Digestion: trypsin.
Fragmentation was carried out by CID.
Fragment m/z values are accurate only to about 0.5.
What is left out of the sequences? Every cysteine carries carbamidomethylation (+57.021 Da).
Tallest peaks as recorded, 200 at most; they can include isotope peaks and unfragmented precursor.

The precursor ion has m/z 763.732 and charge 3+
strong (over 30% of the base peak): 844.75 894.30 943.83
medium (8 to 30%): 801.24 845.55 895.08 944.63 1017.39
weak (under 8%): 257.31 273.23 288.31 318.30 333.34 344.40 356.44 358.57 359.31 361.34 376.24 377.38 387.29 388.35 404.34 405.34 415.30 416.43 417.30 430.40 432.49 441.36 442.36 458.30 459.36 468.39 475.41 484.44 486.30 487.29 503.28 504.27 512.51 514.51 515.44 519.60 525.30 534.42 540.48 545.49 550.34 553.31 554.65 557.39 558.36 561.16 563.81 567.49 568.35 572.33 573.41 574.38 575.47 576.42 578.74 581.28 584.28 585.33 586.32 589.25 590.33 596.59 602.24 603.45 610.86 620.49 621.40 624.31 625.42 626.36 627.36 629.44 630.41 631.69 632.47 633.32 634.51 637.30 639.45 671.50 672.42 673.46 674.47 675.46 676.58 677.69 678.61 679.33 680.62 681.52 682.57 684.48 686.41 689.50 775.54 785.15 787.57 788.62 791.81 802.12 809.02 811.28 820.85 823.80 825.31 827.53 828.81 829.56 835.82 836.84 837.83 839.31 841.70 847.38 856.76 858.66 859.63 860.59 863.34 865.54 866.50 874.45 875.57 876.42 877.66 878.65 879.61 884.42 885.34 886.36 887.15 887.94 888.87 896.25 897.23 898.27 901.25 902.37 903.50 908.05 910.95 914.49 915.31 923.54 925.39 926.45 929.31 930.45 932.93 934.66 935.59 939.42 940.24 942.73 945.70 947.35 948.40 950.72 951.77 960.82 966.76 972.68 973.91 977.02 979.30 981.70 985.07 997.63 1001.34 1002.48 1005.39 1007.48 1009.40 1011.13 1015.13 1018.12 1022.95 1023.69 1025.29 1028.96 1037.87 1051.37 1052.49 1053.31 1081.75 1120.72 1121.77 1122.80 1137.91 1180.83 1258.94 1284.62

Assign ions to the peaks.
894.30 = y16²⁺, 844.75 = y15²⁺, 943.83 = y17²⁺, 801.24 = y14²⁺, 1017.39 = y18²⁺, 1120.72 = y10, 486.30 = b5-NH3, 678.61 = y18³⁺, 503.28 = b5, 561.16 = y10²⁺, 1052.49 = y19²⁺, 602.24 = b6, 1121.77 = y10 iso1, 404.34 = b4, 504.27 = b5 iso1, 487.29 = b5-NH3 iso1

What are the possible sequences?
ANAFVVSPDMHPHVIEVIGTR
Assignment confidence: very strong

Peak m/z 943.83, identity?
Peak at m/z 943.83, assigned y17²⁺: the last 17 residues (VVSPDMHPHVIEVIGTR), charge 2+.

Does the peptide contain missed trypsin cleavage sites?
No missed sites.

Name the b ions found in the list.
b4, b5 and b6.